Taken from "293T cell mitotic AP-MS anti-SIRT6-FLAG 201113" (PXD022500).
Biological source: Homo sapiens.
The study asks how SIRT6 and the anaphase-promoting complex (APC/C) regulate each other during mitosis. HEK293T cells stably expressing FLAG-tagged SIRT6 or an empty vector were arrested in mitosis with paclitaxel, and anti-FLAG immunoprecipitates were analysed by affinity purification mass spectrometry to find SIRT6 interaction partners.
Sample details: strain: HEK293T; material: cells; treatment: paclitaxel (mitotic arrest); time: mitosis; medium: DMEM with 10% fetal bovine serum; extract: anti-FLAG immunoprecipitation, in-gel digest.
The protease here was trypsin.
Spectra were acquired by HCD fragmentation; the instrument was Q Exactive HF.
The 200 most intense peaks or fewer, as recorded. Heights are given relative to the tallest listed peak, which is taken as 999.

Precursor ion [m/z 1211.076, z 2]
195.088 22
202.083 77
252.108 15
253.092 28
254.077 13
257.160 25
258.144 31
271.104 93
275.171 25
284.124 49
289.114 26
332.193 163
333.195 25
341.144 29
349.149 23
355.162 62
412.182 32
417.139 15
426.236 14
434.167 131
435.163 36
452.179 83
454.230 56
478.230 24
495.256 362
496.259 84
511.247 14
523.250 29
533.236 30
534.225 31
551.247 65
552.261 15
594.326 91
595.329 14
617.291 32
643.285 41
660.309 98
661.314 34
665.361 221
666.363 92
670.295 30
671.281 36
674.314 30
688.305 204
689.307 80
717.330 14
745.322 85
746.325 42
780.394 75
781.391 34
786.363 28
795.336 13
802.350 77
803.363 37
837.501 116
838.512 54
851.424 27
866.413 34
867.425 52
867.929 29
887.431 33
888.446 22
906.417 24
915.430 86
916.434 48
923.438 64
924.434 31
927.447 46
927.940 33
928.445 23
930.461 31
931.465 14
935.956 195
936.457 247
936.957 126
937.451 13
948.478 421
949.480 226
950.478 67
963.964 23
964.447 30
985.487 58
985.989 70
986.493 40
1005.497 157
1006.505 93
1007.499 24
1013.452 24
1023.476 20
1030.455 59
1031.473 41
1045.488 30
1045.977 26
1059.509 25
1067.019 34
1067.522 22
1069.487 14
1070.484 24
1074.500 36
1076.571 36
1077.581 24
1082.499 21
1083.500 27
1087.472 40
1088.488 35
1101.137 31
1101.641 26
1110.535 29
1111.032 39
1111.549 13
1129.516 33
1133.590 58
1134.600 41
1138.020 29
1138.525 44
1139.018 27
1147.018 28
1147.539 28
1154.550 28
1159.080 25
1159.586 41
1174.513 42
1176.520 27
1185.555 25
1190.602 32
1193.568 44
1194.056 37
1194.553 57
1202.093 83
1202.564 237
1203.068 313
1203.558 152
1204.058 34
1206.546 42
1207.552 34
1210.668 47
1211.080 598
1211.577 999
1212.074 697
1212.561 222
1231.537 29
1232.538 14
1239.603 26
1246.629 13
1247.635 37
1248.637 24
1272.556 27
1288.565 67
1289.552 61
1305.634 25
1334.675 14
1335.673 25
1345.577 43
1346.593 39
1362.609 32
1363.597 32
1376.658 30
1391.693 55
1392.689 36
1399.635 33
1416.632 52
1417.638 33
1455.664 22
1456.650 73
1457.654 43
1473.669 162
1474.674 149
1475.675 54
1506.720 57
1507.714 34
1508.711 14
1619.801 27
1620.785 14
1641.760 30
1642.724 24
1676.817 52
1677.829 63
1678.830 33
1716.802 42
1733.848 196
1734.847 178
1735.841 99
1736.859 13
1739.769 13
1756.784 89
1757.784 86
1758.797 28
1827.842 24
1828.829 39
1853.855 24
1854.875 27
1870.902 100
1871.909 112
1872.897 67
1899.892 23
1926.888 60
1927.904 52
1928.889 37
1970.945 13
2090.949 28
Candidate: no confident match
Neutral mass: 2420.137 Da